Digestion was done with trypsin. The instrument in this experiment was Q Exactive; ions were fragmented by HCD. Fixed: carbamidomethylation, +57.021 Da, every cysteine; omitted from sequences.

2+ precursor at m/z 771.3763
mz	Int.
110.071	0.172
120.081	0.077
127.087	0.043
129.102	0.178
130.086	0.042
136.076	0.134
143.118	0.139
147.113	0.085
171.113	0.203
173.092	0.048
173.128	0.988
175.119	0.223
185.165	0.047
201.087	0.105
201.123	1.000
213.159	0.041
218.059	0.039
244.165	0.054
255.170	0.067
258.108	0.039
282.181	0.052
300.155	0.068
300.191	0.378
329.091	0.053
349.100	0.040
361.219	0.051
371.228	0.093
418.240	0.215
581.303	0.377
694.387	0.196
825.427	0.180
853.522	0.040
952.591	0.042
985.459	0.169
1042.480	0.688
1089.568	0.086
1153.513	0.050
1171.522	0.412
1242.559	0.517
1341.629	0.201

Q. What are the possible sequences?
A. SIVAEGCMIYGSVR 99%

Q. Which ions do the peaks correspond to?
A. [(201.123, "b2+"), (173.128, "a2+"), (1042.480, "y9+"), (1242.559, "y11+"), (1171.522, "y10+"), (300.191, "b3+"), (581.303, "y5+"), (175.119, "y1+"), (418.240, "y4+"), (171.113, "int. VA"), (1341.629, "y12+"), (694.387, "y6+"), (825.427, "y7+"), (985.459, "y8+"), (143.118, "int. VA-CO"), (136.076, "imm Y"), (201.087, "int. AE"), (371.228, "b4+"), (300.155, "int. VAE"), (282.181, "b3-H2O+"), (361.219, "y3+"), (1153.513, "y10-H2O+"), (173.092, "int. AE-CO"), (185.165, "int. IV-CO"), (213.159, "int. IV"), (349.100, "int. GCM"), (218.059, "int. GC"), (258.108, "int. AEG")]

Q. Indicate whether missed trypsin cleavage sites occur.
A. No, none.

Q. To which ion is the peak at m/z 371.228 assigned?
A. That peak, m/z 371.228, is b4+: the first 4 residues (SIVA), charge 1+.

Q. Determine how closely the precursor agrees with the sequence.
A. Theoretical m/z 771.3762; mass error +0.2 ppm.

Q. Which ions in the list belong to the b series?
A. b2, b3 and b4.